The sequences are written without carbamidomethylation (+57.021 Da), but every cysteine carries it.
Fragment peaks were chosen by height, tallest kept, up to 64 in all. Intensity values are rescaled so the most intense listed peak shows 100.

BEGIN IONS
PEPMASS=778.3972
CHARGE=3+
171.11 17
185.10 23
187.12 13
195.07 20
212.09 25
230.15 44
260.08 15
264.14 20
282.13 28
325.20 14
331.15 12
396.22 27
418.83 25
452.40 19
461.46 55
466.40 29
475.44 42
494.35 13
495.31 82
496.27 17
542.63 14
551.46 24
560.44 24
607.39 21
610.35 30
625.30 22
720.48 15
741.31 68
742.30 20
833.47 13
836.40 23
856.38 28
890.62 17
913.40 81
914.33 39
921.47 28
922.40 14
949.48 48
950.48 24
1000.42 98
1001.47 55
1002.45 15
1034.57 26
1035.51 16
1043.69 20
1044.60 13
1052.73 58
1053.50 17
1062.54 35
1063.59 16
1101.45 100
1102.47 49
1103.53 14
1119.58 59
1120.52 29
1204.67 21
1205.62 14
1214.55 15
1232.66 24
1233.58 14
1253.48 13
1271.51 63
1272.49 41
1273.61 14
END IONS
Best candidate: TQTQR[Label:13C(6)15N(4)]PNLIGLTSGDMDVNPR[Label:13C(6)15N(4)], high
Modifications: a heavy SILAC label on R5 and a heavy SILAC label on R21; Calculated monoisotopic mass: 2332.1708 Da; Precursor mass error: -0.5 ppm; Bond coverage: 17 of 20; Species: Homo sapiens
Interpreted peaks:
m/z 185.10: y1
m/z 282.13: y2
m/z 396.22: y3
m/z 495.31: y4
m/z 610.35: y5
m/z 741.31: y6
m/z 856.38: y7
m/z 913.40: y8
m/z 1000.42: y9
m/z 1101.45: y10
m/z 1214.55: y11
m/z 1271.51: y12
m/z 1052.73: y19(2+)
m/z 230.15: b2
m/z 331.15: b3
m/z 625.30: b5
m/z 836.40: b7
m/z 418.83: b7(2+)
m/z 949.48: b8
m/z 475.44: b8(2+)
m/z 1062.54: b9
m/z 1119.58: b10
m/z 560.44: b10(2+)
m/z 1232.66: b11
m/z 264.14: y2-H2O
m/z 1043.69: y19-H2O(2+)
m/z 212.09: b2-H2O
m/z 921.47: a8
m/z 1034.57: a9
m/z 551.46: y10(2+) or b10-H2O(2+)
m/z 496.27: y4 iso1
m/z 742.30: y6 iso1
m/z 914.33: y8 iso1
m/z 950.48: b8 iso1
m/z 1001.47: y9 iso1
m/z 1063.59: b9 iso1
m/z 1102.47: y10 iso1
m/z 1120.52: b10 iso1
m/z 1233.58: b11 iso1
m/z 1272.49: y12 iso1

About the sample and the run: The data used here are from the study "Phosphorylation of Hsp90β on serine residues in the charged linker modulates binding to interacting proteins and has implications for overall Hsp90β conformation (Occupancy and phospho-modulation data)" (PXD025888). Sample: Homo sapiens. Which instrument? Orbitrap Fusion. The fragment scans are low resolution (about ±0.5 m/z).